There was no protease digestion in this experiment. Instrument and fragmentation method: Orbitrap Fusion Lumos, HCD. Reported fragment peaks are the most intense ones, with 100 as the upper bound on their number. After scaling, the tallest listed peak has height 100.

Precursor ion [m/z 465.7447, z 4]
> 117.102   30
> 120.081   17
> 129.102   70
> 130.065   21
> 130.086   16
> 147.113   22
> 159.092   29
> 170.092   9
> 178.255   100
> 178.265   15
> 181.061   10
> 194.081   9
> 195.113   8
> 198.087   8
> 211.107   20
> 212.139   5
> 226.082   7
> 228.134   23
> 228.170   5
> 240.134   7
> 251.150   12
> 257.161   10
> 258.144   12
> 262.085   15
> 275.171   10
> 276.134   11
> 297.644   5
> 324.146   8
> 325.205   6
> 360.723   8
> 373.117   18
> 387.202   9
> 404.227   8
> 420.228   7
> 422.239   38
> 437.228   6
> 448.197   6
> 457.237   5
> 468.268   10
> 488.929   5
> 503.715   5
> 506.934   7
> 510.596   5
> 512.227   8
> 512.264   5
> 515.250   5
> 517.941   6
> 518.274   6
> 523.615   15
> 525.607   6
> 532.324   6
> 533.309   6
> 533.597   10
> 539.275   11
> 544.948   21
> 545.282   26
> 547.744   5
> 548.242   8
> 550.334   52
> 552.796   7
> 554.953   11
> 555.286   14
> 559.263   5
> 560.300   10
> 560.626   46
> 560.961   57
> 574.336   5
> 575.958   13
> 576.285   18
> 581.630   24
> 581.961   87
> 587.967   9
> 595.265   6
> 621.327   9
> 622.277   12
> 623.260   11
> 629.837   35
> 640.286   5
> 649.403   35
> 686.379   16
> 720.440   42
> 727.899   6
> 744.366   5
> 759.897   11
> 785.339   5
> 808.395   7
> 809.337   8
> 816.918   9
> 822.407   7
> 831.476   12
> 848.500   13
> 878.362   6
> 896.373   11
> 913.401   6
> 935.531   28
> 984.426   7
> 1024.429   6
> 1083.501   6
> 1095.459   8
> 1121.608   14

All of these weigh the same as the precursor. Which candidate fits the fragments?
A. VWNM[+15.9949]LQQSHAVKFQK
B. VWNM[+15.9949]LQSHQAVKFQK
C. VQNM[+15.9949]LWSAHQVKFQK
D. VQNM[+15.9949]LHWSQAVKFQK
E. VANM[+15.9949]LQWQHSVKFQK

Result: D, VQNM[+15.9949]LHWSQAVKFQK.

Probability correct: 0.99
Marked peaks:
120.081,immonium F
129.102,y1-H2O
130.086,y1-NH3
147.113,y1
159.092,immonium W
211.107,b2-NH3
228.134,b2
257.161,y2-H2O
258.144,y2-NH3
275.171,y2
325.205,y5++
360.723,y6++
404.227,y3-H2O
420.228,y10+++
422.239,y3
437.228,LHW internal
468.268,y8++
506.934,y12+++
512.227,NM[+15.9949]LH internal
532.324,y4-H2O
533.309,y4-NH3
544.948,y13+++
545.282,y13+++ M+1
550.334,y4
552.796,y9-NH3++
621.327,y10-NH3++
629.837,y10++
649.403,y5
686.379,y11++
720.440,y6
727.899,y12-CH4SO++
759.897,y12++
816.918,y13++
831.476,y7-NH3
848.500,y7
935.531,y8
1121.608,y9